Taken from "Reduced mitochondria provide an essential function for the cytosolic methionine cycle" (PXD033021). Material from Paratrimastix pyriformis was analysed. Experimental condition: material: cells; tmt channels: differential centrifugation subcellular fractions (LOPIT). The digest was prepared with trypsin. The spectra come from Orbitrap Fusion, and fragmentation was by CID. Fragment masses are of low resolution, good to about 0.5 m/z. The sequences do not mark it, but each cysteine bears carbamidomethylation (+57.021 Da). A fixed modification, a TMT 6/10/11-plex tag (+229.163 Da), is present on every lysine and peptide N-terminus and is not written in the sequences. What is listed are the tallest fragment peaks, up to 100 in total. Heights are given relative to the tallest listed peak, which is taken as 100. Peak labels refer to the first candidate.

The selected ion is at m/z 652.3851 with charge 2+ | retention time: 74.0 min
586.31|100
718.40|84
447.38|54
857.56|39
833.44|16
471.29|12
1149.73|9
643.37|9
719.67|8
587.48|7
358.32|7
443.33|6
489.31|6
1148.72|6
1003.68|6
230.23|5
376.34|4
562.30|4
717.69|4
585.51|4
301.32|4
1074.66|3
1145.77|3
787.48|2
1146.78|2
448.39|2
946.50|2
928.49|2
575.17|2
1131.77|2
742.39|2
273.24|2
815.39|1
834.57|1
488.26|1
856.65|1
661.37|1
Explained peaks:
y1: 376.34
y2: 447.38
y3: 562.30
y5: 718.40
y6: 833.44
y7: 946.50
y8: 1003.68
b1: 301.32
b3: 471.29
b4: 586.31
b6: 742.39
b7: 857.56
y6-H2O: 815.39
a1: 273.24
a3: 443.33
y2+i: 448.39
b4+i: 587.48
y6+i: 834.57
Putative peptide: AGIN[Deamidated]GVDAK (0.99)
Mods: deamidation on N4; Formula: C51[13C]8H100N12[15N]2O18; Mass error: +0.6 ppm; Share of listed intensity explained: 82%; Bond coverage: 7 of 8; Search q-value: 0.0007; Taxon: Paratrimastix pyriformis; Neutral mass: 1302.756 Da; Stretches of unproven order: G5-V6